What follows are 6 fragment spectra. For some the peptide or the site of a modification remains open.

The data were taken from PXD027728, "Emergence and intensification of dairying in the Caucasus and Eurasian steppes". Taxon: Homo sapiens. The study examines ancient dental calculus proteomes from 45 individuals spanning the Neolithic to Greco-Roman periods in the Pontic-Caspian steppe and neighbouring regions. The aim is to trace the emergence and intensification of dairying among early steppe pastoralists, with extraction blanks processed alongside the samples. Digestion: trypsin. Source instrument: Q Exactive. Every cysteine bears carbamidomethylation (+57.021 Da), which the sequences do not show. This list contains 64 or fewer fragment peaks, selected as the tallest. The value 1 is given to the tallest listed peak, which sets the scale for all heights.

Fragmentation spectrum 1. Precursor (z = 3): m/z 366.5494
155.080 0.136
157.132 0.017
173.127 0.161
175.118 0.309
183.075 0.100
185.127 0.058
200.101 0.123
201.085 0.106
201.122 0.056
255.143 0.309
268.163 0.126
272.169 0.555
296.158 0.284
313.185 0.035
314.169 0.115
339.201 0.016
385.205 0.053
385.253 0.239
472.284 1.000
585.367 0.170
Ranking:
- Q(deam)ALAQISLPR (95%)
Modifications: deamidation on Q1
Calculated mass: 1096.6241 Da
Bond coverage: 8 of 9
Residues the ladder does not order: Q1-A2
Assigned peaks:
155.080 0.136 none
157.132 0.017 internal AL-CO
173.127 0.161 internal IS-CO
175.118 0.309 y1
183.075 0.100 b2-H2O
185.127 0.058 internal AL
200.101 0.123 internal AQ
201.085 0.106 b2
201.122 0.056 internal IS
255.143 0.309 y2-NH3
268.163 0.126 none
272.169 0.555 y2
296.158 0.284 b3-H2O
313.185 0.035 internal LAQ
314.169 0.115 b3
339.201 0.016 none
385.205 0.053 b4
385.253 0.239 y3
472.284 1.000 y4
585.367 0.170 y5

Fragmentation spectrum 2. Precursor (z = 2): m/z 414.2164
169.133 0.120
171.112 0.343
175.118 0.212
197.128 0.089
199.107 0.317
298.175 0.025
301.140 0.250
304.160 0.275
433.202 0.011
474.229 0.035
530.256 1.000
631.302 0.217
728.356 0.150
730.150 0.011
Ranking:
- TPVPQ(deam)Q(deam)R (99%)
Modifications: deamidation on Q5 and deamidation on Q6
Calculated mass: 826.4185 Da
Bond coverage: 5 of 6
Residues the ladder does not order: T1-P2
Assigned peaks:
169.133 0.120 internal PV-CO
171.112 0.343 a2
175.118 0.212 y1
197.128 0.089 internal PV
199.107 0.317 b2
298.175 0.025 b3
301.140 0.250 none
304.160 0.275 y2
433.202 0.011 y3
474.229 0.035 none
530.256 1.000 y4
631.302 0.217 none
728.356 0.150 none
730.150 0.011 none

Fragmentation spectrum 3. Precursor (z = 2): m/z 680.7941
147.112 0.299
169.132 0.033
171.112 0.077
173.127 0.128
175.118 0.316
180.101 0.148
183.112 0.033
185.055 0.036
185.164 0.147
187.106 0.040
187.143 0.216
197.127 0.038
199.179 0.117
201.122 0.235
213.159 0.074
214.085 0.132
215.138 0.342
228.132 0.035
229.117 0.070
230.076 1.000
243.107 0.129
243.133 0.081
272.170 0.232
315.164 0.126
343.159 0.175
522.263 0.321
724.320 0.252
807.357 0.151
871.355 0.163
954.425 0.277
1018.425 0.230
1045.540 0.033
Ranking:
- N(deam)NIFM(ox)SN(deam)SYPR (60%)
- NN(deam)IFM(ox)SN(deam)SYPR (40%)
Localization is not certain.
Assigned peaks, taking the likeliest candidate:
147.112 0.299 none
169.132 0.033 none
171.112 0.077 none
173.127 0.128 none
175.118 0.316 y1
180.101 0.148 none
183.112 0.033 none
185.055 0.036 none
185.164 0.147 none
187.106 0.040 none
187.143 0.216 none
197.127 0.038 none
199.179 0.117 none
201.122 0.235 none
213.159 0.074 none
214.085 0.132 none
215.138 0.342 none
228.132 0.035 internal NI
229.117 0.070 none
230.076 1.000 b2
243.107 0.129 none
243.133 0.081 none
272.170 0.232 y2
315.164 0.126 a3
343.159 0.175 b3
522.263 0.321 y4
724.320 0.252 y6
807.357 0.151 y7-CH4SO
871.355 0.163 y7
954.425 0.277 y8-CH4SO
1018.425 0.230 y8
1045.540 0.033 none

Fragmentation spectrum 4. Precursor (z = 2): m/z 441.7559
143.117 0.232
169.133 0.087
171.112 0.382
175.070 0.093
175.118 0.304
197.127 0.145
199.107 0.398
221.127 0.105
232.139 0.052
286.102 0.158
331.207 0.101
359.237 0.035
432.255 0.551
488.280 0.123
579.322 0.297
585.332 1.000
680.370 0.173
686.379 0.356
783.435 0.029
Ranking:
- VPTPQ(deam)AIR (98%)
Modifications: deamidation on Q5
Calculated mass: 881.4971 Da
Bond coverage: 6 of 7
Residues the ladder does not order: A6-I7
Assigned peaks:
143.117 0.232 none
169.133 0.087 a2
171.112 0.382 internal PT-CO
175.070 0.093 none
175.118 0.304 y1
197.127 0.145 b2
199.107 0.398 internal PT
221.127 0.105 none
232.139 0.052 none
286.102 0.158 none
331.207 0.101 none
359.237 0.035 y3
432.255 0.551 none
488.280 0.123 y4
579.322 0.297 none
585.332 1.000 y5
680.370 0.173 none
686.379 0.356 y6
783.435 0.029 y7

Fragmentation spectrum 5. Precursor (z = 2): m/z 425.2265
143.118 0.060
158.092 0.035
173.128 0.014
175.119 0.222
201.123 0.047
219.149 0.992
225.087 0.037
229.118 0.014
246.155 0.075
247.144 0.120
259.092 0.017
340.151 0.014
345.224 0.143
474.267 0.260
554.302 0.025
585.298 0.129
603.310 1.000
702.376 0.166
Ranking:
- FVEQ(deam)VAR (99%)
Modifications: deamidation on Q4
Calculated mass: 848.4392 Da
Bond coverage: 6 of 6
Residues the ladder does not order: none
Assigned peaks:
143.118 0.060 none
158.092 0.035 y1-NH3
173.128 0.014 none
175.119 0.222 y1
201.123 0.047 internal VE-CO
219.149 0.992 a2
225.087 0.037 none
229.118 0.014 internal VE
246.155 0.075 y2
247.144 0.120 b2
259.092 0.017 internal EQ(deam)
340.151 0.014 none
345.224 0.143 y3
474.267 0.260 y4
554.302 0.025 none
585.298 0.129 y5-H2O
603.310 1.000 y5
702.376 0.166 y6

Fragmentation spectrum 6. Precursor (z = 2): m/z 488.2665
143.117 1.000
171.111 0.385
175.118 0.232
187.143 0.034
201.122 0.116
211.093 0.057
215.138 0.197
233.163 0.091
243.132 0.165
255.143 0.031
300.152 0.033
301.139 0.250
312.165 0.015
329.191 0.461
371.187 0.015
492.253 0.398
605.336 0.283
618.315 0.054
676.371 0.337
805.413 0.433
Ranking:
- GIQ(deam)ALYGPR (99%)
Modifications: deamidation on Q3
Calculated mass: 974.5185 Da
Bond coverage: 6 of 8
Residues the ladder does not order: G1-I2, G7-P8
Assigned peaks:
143.117 1.000 a2
171.111 0.385 b2
175.118 0.232 y1
187.143 0.034 none
201.122 0.116 none
211.093 0.057 none
215.138 0.197 internal IQ(deam)-CO
233.163 0.091 none
243.132 0.165 internal IQ(deam)
255.143 0.031 y2-NH3
300.152 0.033 b3
301.139 0.250 none
312.165 0.015 y3-NH3
329.191 0.461 y3
371.187 0.015 b4
492.253 0.398 y4
605.336 0.283 y5
618.315 0.054 none
676.371 0.337 y6
805.413 0.433 y7